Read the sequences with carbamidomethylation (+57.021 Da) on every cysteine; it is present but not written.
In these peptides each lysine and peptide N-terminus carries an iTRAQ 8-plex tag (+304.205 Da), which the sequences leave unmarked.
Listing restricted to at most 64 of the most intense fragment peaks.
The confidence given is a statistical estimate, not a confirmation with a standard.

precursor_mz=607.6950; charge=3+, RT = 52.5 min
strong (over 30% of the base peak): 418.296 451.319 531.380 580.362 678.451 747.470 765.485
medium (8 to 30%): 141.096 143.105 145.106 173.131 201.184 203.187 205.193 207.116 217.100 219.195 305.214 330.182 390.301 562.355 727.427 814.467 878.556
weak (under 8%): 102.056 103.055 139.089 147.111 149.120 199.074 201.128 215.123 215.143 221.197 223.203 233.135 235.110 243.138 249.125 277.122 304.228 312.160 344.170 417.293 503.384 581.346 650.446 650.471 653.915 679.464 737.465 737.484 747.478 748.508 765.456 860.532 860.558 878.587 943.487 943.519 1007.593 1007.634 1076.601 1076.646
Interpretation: LLFSLESFEK [confident, 99%]
Mods: only the fixed ones | Theoretical neutral mass: 1820.0545 Da | Matched intensity: 64% | Neutral mass: 1820.063 Da | Residues the ladder does not order: none
Labelled peaks:
451.319: y1
580.362: y2
727.427: y3
814.467: y4
943.519: y5
418.296: b1
531.380: b2
678.451: b3
765.485: b4
878.556: b5
1007.593: b6
562.355: y2-H2O
747.470: b4-H2O
860.558: b5-H2O
1076.646: b7-H2O
390.301: a1
503.384: a2
650.446: a3
737.484: a4
217.100: internal-FS-H2O
235.110: internal-FS
102.056: immonium E
305.214: tag ion

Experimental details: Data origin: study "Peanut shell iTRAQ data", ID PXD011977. Source organism: Arachis hypogaea. Conditions of this sample: run type: fraction series; material: shell; extract: high-pH reversed-phase peptide fraction; itraq channels: mixed treatment conditions. The proteins underwent trypsin digestion. Spectra were acquired on TripleTOF 5600.